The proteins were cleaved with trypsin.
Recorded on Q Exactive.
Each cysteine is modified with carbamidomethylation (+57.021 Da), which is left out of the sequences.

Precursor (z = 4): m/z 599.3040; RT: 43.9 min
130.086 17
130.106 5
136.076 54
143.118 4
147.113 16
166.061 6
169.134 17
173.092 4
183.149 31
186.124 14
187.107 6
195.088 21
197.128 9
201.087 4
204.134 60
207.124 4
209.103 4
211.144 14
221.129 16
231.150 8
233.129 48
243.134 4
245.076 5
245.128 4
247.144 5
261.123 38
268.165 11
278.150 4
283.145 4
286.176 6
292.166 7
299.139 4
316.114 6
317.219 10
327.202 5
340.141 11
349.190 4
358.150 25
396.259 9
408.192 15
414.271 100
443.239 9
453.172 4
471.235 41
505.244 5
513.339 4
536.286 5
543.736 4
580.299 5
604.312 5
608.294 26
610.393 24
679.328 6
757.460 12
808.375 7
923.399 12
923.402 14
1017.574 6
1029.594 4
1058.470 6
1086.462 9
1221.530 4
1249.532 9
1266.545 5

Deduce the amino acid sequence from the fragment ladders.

Since the precursor at m/z 599.3040 has charge 4+, its neutral mass is 2393.187 Da.

Starting from water plus a proton (19.018), the y series reads from the C-terminus:
y1 147.113: +128.095 = K
y2 204.134: +57.021 = G
y3 317.219: +113.085 = L/I
y4 414.271: +97.052 = P
y5 513.339: +99.068 = V
y6 610.393: +97.054 = P
y7 757.460: +147.067 = F
y9 1017.574: +260.114 = maybe L/I + M(+15.99), or P + Y; order not shown
Final y -> MH+: 1376.62 = a stretch that the mass alone does not identify

b series (read from the N-terminus; start 1.007, a proton):
b2 195.088: +194.081 = maybe G + H; order not shown
b3 358.150: +163.062 = Y
b4 471.235: +113.085 = L/I
b5 608.294: +137.059 = H
b6 679.328: +71.034 = A
b7 808.375: +129.047 = E
b8 923.402: +115.027 = D
b9 1086.462: +163.060 = Y
b10 1249.532: +163.070 = Y

b 1249.532 plus y 1017.574 differs from the neutral mass plus two protons by 128.10 = K

Putting the steps together: [194.081 Da]YLHAEDYYK[260.114 Da]FPVPLGK. This is not a full sequence. I and L are not distinguished.

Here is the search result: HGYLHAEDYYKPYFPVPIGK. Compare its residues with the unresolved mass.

HG accounts for the 194.081 gap (calc. 194.080).
PY accounts for the 260.114 gap (calc. 260.116).
Whole peptide: calculated 2393.184 Da, measured 2393.187.

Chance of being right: 99%
Interpreted peaks: y1-NH3 = 130.09; imm(Y) = 136.08; y1 = 147.11; int. PV-CO = 169.13; int. AE-CO = 173.09; int. PI-CO = 183.15; y2-H2O = 186.12; y2-NH3 = 187.11; b2 = 195.09; int. PV = 197.13; int. AE = 201.09; y2 = 204.13; int. HA = 209.10; int. PI = 211.14; int. PY-CO = 233.13; int. ED = 245.08; int. FP = 245.13; int. PY = 261.12; int. PIG = 268.17; int. YK = 292.17; int. AED = 316.11; y3 = 317.22; b3-H2O = 340.14; b3 = 358.15; y4-H2O = 396.26; int. PYF = 408.19; y4 = 414.27; a4 = 443.24; int. HAED = 453.17; b4 = 471.24; int. PYFP = 505.24; y5 = 513.34; int. KPYF = 536.29; b9++ = 543.74; a5 = 580.30; int. PYFPV = 604.31; b5 = 608.29; y6 = 610.39; b6 = 679.33; y7 = 757.46; b7 = 808.38; b8 = 923.40; y9 = 1017.57; a9 = 1058.47; b9 = 1086.46; a10 = 1221.53; b10 = 1249.53